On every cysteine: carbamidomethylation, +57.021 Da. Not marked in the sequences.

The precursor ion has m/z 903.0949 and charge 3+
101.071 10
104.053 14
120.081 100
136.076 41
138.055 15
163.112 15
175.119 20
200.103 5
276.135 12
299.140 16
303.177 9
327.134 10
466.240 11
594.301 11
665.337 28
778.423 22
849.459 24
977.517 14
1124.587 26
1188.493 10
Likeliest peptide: YYGGGYGSTQATFMVFQALAQYQR (highly likely)
Bond coverage: 10 of 23 | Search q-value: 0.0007
Matched peaks: 120.081 -> imm. F; 136.076 -> imm. Y; 665.337 -> y5; 1124.587 -> y9; 849.459 -> y7; 778.423 -> y6; 175.119 -> y1; 299.140 -> a2; 977.517 -> y8; 104.053 -> imm. M; 276.135 -> FQ internal; 466.240 -> y3; 594.301 -> y4; 327.134 -> b2; 1188.493 -> b12-H2O; 101.071 -> imm. Q; 303.177 -> y2; 200.103 -> QA internal

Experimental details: Species: Equus caballus. Experimental condition: material: synovial fluid; extract: native (no depletion). enzyme=trypsin. Instrument | Q Exactive.